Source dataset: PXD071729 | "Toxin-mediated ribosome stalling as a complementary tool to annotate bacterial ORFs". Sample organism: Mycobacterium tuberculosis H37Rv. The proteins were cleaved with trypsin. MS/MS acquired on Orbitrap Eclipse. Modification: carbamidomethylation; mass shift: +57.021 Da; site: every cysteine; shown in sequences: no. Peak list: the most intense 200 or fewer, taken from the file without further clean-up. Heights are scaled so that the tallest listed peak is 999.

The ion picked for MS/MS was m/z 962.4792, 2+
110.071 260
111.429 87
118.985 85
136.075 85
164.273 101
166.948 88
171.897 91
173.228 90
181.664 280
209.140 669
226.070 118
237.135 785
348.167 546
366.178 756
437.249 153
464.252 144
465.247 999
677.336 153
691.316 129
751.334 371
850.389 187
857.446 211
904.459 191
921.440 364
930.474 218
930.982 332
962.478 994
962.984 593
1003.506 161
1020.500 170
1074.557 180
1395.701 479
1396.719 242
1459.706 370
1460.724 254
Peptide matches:
1. HVEVPDQVVAVGDDAM[Oxidation]VK, probability 99%
PTMs: oxidation on M16
Formula: C82H134N22O29S
Calculated monoisotopic mass: 1922.9408 Da
Error: +1.6 ppm
Share of listed intensity explained: 79%
From protein: Small ribosomal subunit protein bS1 (rpsA, P9WH43)
Taxon: Mycobacterium tuberculosis
Precursor neutral mass: 1922.944 Da
Order not shown by the fragments: H1-V2, P5-D6, Q7-V8, G12-D14, A15-K18
Interpreted peaks: 464.252 -> y4 | 751.334 -> y7 | 850.389 -> y8 | 921.440 -> y9 | 1020.500 -> y10 | 1459.706 -> y14 | 237.135 -> b2 | 366.178 -> b3 | 465.247 -> b4 | 677.336 -> b6 | 904.459 -> b8 | 1003.506 -> b9 | 1074.557 -> b10 | 348.167 -> b3-18 | 209.140 -> a2 | 437.249 -> a4 | 930.474 -> p-64^2 | 962.478 -> p^2 | 110.071 -> imm. H | 930.982 -> p-64^2 iso1 | 962.984 -> p^2 iso1